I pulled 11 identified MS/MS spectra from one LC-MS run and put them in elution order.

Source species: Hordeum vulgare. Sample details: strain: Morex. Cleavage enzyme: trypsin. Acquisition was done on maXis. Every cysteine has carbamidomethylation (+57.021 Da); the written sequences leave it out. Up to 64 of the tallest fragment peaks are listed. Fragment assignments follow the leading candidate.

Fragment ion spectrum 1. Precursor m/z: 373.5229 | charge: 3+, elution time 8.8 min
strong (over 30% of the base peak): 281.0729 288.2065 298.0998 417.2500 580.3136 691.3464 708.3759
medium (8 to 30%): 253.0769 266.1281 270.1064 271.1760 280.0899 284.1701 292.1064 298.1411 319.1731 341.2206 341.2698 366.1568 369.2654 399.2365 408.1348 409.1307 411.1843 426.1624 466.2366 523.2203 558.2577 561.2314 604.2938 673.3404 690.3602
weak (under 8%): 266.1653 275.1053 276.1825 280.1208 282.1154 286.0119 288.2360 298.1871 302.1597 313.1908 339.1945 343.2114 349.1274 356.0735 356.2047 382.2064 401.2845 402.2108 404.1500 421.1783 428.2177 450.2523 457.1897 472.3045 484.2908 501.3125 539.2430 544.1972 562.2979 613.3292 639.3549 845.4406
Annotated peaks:
  271.18 y2-NH3
  288.21 y2
  399.24 y3-H2O
  411.18 b3
  417.25 y3
  421.18 int(QYE)
  426.16 int(CHQ)
  539.24 b4
  562.30 y4-H2O
  580.31 y4
  690.36 y5-H2O
  691.35 y5-NH3
  708.38 y5
  845.44 y6
Proposed peptide: ICHQYELR (secure)
Backbone bonds with an ion: 5 of 7; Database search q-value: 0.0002

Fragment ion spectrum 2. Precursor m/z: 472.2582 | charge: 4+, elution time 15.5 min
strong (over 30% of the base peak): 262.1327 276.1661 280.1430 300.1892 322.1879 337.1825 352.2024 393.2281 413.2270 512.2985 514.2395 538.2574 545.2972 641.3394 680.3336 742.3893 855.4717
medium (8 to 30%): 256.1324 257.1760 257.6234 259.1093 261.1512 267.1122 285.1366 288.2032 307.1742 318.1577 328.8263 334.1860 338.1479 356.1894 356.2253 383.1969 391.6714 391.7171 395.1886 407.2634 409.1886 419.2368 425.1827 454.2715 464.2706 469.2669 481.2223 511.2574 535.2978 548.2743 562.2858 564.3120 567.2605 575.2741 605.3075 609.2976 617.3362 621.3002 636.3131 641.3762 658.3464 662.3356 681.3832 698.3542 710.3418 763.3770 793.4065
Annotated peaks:
  276.17 y2
  280.14 int(AAH)
  334.19 int(ITH-H2O)
  338.15 int(AHE)
  352.20 int(ITH)
  393.23 b4
  413.23 y3
  419.24 y7-H2O++
  425.18 int(HEGT)
  512.30 y4
  641.34 y5
  662.34 b7-H2O
  680.33 b7
  742.39 y6
  793.41 b8
  855.47 y7
Proposed peptide: LAAHEGTITHLTEVHTR (secure)
Backbone bonds with an ion: 9 of 16; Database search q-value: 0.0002; Protein: Uncharacterized protein (LOC123427605, M0WE81)

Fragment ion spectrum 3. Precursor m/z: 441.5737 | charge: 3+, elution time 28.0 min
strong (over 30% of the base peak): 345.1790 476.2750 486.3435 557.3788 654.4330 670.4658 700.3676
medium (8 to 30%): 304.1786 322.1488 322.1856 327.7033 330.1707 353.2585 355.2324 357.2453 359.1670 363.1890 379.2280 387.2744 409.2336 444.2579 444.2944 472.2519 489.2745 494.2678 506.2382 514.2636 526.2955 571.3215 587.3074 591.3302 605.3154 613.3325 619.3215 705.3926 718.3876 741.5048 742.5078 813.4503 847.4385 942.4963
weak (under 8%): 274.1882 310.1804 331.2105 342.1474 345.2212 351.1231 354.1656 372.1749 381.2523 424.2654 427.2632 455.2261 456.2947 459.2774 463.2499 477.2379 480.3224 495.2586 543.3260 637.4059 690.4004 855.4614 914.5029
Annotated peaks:
  345.18 y3-H2O
  354.17 int(EIE-H2O)
  359.17 int(SDR)
  363.19 y3
  372.17 int(EIE)
  409.23 y7++
  472.25 b8-NH3++
  476.28 y4
  506.24 b4
  587.31 y5-H2O
  591.33 a5
  605.32 y5
  619.32 b5
  690.40 a6
  718.39 b6
  847.44 b7
  942.50 b8-H2O
Proposed peptide: FSDRLVEIESK (secure)
Backbone bonds with an ion: 5 of 10; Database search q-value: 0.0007; Protein: Linoleate 9S-lipoxygenase 1 (LOX1.1, P29114)

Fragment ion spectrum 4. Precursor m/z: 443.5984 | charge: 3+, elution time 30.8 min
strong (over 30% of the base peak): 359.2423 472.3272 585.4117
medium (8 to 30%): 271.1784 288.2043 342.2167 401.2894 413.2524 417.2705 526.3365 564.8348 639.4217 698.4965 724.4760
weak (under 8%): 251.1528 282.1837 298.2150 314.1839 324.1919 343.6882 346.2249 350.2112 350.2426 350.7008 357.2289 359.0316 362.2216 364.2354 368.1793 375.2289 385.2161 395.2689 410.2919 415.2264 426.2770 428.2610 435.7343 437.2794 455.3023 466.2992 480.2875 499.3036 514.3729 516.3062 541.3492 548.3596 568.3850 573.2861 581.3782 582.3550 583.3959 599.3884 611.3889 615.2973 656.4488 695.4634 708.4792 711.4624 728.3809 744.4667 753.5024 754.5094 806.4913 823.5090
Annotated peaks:
  271.18 y2-NH3
  288.20 y2
  343.69 b6++
  401.29 y3
  514.37 y4
  516.31 y8++
  564.83 y9++
  744.47 y6
Proposed peptide: VTPMRTEIIIR (probable)
Backbone bonds with an ion: 7 of 10; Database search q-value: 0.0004

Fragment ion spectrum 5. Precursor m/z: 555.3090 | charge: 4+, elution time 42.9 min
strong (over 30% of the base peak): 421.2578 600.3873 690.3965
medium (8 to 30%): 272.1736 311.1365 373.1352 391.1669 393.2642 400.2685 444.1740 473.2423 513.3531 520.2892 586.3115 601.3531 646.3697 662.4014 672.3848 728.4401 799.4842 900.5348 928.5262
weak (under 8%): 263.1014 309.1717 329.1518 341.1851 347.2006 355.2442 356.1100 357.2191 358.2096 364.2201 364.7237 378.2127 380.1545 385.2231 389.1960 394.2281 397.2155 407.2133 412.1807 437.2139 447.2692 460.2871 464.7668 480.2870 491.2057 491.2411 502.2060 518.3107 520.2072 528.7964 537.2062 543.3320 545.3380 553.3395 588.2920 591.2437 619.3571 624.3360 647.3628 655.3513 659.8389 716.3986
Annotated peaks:
  263.10 int(FD)
  272.17 y2
  364.72 y6++
  373.14 int(DQE)
  385.22 b8-H2O++
  393.26 a4
  394.23 b8++
  400.27 y3
  421.26 b4
  444.17 int(DQEA)
  464.77 y8++
  473.24 int(PLFD)
  480.29 int(PTAPL)
  513.35 y4
  518.31 b5
  520.21 int(FDQE)
  528.80 y9++
  586.31 y10++
  600.39 y5
  601.35 b6-H2O
  619.36 b6
  659.84 y11++
  662.40 a7
  672.38 b7-H2O
  690.40 b7
  716.40 y19+++
  728.44 y6
  799.48 y7
  900.53 b9
  928.53 y8
Proposed peptide: AVLHPTAPLFDQEAQSLKPR (secure)
Backbone bonds with an ion: 16 of 19; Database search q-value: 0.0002

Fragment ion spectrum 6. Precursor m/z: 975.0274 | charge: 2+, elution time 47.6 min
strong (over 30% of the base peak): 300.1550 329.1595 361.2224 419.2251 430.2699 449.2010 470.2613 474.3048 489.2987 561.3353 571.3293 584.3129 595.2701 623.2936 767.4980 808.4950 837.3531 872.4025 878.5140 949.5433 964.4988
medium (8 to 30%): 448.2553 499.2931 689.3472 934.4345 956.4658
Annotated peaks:
  300.16 b3
  361.22 y3
  474.30 y4
  561.34 y5
  872.40 b8
  878.51 y8
  949.54 y9
Proposed peptide: LGEISENEKAGFISLVSR (probable)
Backbone bonds with an ion: 7 of 17; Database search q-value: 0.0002; Protein: UTP--glucose-1-phosphate uridylyltransferase (Q43772)

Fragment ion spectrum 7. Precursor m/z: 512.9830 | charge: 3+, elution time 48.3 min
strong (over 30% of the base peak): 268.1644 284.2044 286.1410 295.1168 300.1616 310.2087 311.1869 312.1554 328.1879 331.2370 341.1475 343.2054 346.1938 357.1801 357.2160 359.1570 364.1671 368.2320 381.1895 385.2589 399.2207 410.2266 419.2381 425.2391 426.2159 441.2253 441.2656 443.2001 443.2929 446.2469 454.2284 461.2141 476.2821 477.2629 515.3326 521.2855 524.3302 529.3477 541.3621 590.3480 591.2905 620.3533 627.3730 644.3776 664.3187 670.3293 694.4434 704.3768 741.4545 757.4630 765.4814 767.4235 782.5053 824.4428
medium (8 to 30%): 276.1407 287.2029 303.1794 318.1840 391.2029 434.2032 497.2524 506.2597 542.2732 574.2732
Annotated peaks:
  368.23 y3-NH3
  385.26 y3
  399.22 b4
  524.33 y4-NH3
  541.36 y4
  627.37 y12++
  694.44 y6-NH3
  765.48 y7-NH3
  782.51 y7
Proposed peptide: AVIDAATIAGLRPLR (probable)
Backbone bonds with an ion: 5 of 14; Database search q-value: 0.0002; Protein: Uncharacterized protein (LOC123427074, A0A287EZQ9)

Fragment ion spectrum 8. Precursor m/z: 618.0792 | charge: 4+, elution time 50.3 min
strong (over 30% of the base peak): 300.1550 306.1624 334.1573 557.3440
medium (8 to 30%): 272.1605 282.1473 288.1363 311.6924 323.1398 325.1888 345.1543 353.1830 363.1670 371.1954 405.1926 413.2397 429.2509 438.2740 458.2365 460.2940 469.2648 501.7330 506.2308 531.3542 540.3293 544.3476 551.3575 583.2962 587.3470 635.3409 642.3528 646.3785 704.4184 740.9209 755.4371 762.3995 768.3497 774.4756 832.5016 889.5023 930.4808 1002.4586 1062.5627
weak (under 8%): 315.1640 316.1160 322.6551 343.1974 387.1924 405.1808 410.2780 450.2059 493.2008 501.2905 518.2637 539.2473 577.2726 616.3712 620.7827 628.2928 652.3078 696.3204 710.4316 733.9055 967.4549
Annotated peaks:
  272.16 a3
  282.15 b3-H2O
  300.16 b3
  413.24 b4
  531.35 y5
  646.38 y6
  774.48 y7
  889.50 y8
Proposed peptide: IGELGEGHNQFWVLDKDGLITK (probable)
Backbone bonds with an ion: 6 of 21; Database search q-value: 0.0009; Protein: Malic enzyme (LOC123433416, A0A8I6WSL2)

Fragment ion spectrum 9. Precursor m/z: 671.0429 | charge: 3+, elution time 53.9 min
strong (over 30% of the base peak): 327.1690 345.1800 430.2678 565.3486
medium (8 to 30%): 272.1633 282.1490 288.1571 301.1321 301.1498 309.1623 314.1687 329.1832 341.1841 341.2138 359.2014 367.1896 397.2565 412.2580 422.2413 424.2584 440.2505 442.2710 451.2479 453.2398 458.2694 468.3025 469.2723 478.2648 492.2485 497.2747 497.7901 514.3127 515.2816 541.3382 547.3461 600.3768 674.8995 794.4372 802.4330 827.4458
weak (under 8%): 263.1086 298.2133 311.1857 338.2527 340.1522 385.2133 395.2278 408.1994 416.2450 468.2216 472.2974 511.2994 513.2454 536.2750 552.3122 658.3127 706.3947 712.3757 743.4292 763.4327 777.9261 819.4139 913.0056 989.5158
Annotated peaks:
  272.16 int(TGL)
  288.16 b3
  327.17 b4-H2O
  329.18 int(TGLG)
  345.18 b4
  397.26 y3
  430.27 a5
  440.25 b5-H2O
  458.27 b5
  468.30 y4
  497.27 b6-H2O
  515.28 b6
  565.35 y5
  913.01 y17++
Proposed peptide: SVTGLGLVSDVFRDPAHLK (probable)
Backbone bonds with an ion: 8 of 18; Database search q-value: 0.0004

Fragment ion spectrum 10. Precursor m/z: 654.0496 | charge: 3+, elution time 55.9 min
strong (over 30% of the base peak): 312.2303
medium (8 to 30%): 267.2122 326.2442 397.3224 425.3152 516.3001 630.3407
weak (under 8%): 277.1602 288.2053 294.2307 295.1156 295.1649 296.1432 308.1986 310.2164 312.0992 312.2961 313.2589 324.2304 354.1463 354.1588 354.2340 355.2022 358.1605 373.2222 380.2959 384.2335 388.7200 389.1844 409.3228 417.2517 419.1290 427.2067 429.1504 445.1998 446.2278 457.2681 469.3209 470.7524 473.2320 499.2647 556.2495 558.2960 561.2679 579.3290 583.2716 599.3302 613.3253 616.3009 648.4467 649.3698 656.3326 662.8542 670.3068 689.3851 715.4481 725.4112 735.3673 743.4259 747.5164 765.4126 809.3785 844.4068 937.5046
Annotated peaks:
  288.21 y2
  308.20 int(PLP)
  312.23 b3
  324.23 int(LLP)
  326.24 int(VLL)
  389.18 int(PYQ)
  397.32 a4
  425.32 b4
  516.30 y4
  630.34 y5
  743.43 y6
  937.50 y8
Proposed peptide: VVLLPLPYQGHINPMLR (probable)
Backbone bonds with an ion: 7 of 16; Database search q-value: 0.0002

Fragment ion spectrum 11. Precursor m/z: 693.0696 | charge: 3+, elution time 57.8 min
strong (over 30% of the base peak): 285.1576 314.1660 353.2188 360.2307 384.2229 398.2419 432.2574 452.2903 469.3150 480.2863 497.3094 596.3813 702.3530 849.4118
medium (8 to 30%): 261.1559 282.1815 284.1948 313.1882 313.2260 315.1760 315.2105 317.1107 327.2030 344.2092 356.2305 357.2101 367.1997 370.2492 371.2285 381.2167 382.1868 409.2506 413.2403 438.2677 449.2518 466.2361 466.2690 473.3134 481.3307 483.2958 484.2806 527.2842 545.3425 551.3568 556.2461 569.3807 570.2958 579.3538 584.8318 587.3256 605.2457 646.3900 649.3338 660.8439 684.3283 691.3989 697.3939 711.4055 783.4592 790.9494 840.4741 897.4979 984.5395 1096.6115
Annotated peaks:
  284.19 b3
  285.16 int(GLN)
  313.19 int(NVV)
  327.20 int(LNV)
  370.25 a4
  371.23 int(VALS)
  381.22 b4-NH3
  398.24 b4
  413.24 int(VVDV)
  432.26 y4
  449.25 y9++
  469.32 a5
  480.29 b5-NH3
  497.31 b5
  545.34 y5
  579.35 b6-NH3
  584.83 y12++
  596.38 b6
  646.39 y6
  711.41 b7
  783.46 y7
  790.95 y16++
  840.47 y8
  897.50 y9
  984.54 y10
Proposed peptide: LGLNVVDVVALSGGHTIGLSR (secure)
Backbone bonds with an ion: 13 of 20; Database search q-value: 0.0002